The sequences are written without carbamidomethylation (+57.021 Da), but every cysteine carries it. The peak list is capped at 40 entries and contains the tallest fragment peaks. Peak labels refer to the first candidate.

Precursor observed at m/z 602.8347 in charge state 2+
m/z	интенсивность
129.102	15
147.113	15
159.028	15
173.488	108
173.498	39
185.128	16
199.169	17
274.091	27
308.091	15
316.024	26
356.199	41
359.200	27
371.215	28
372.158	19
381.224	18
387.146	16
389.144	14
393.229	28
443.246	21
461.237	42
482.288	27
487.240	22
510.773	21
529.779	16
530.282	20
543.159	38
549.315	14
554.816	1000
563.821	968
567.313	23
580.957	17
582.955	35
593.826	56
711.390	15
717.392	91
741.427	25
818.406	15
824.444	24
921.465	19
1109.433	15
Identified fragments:
147.113  y(1)
381.224  y(3)
921.465  y(7)
461.237  y(7)^2
510.773  y(8)^2
567.313  y(9)^2
185.128  b(2)
549.315  b(5)
824.444  b(7)
529.779  b(9)^2
129.102  y(1)-18
593.826  precursor-18^2
530.282  b(9)^2 M+1
Plausible peptides:
1) ALVHQFQPHK | 90%
Elemental formula: C56H85N17O13
Calculated mass: 1203.6513 Da
Precursor mass error: +3.0 ppm
Explained intensity: 10%
Observed mass: 1203.655 Da

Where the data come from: Digestion: trypsin. Instrument: Orbitrap Fusion (fragmentation by HCD).